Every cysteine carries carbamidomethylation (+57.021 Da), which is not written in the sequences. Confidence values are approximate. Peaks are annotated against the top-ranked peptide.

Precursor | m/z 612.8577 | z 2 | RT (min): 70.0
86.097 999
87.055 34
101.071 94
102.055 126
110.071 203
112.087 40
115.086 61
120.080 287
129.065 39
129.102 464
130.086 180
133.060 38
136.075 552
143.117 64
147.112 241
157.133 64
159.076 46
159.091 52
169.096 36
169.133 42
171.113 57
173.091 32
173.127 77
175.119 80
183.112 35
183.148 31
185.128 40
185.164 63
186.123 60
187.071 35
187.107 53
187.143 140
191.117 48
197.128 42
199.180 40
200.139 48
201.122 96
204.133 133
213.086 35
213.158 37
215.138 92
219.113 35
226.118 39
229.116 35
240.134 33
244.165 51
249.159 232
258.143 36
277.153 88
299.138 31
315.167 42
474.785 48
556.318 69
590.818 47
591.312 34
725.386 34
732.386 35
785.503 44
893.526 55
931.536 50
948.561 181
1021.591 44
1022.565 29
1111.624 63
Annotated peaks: imm L/I (86.097), imm Q (101.071), imm R-NH3 (112.087), y1-H2O+ (129.102), y1-NH3+ (130.086), imm Y (136.075), y1+ (147.112), internal-AL-CO (157.133), internal-AL (185.128), y2-H2O+ (186.123), y2-NH3+ (187.107), y2+ (204.133), a2+ (249.159), b2+ (277.153), y3-NH3+ (315.167), y8++ (474.785), y9++ (556.318), y7+ (785.503), b7+ (893.526), y8-NH3+ (931.536), y8+ (948.561), b8+ (1021.591), y9+ (1111.624)
Possible peptides:
  LYYLRALQGK, high, 99%
Theoretical neutral mass: 1223.7026 Da; Mass error: -1.5 ppm

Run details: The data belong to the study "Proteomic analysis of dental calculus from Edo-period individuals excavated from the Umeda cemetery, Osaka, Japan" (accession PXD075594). Recorded for this sample: organism: Homo sapiens; material: dental calculus (archaeological). The protein sample was treated with trypsin for digestion. Recorded with HCD fragmentation (instrument: Q Exactive Plus).